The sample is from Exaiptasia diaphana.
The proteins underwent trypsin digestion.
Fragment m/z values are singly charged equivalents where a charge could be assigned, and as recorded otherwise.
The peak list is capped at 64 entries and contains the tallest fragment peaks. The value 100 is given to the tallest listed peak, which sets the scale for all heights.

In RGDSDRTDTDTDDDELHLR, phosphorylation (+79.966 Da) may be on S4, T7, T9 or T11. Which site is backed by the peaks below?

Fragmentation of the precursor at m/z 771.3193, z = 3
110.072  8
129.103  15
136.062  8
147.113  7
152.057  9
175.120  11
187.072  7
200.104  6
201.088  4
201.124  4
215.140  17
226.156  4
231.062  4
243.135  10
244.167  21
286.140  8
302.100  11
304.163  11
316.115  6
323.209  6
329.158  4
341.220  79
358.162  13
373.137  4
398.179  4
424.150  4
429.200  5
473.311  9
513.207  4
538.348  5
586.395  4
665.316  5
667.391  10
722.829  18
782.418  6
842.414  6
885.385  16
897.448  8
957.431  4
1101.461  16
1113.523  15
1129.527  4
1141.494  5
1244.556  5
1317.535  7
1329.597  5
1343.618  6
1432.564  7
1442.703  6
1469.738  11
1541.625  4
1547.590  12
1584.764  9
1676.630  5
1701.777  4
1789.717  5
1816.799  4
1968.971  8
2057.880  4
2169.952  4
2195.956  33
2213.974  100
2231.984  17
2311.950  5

The position is S4, as in RGDS[Phospho]DRTDTDTDDDELHLR. y14 at 1701.777 and y15 at 1816.799 will fit S4 but will not fit T7. S4 fits y11 at 1329.597, y14 at 1701.777 and y15 at 1816.799; the alternative, T9, fails to. Fits S4, not T11: y9 at 1113.523, y11 at 1329.597 and y14 at 1701.777.

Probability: 0.98
What each peak is: 110.072 (H immonium) | 175.120 (y1) | 329.158 (b3) | 358.162 (internal DEL) | 398.179 (b4-98) | 513.207 (b5-98) | 538.348 (y4) | 667.391 (y5) | 782.418 (y6) | 885.385 (b8-98) | 897.448 (y7) | 1101.461 (b10-98) | 1113.523 (y9) | 1317.535 (b12-98) | 1329.597 (y11) | 1432.564 (b13-98) | 1547.590 (b14-98) | 1676.630 (b15-98) | 1701.777 (y14) | 1789.717 (b16-98) | 1816.799 (y15) | 2057.880 (y18-98) | 2311.950 (precursor)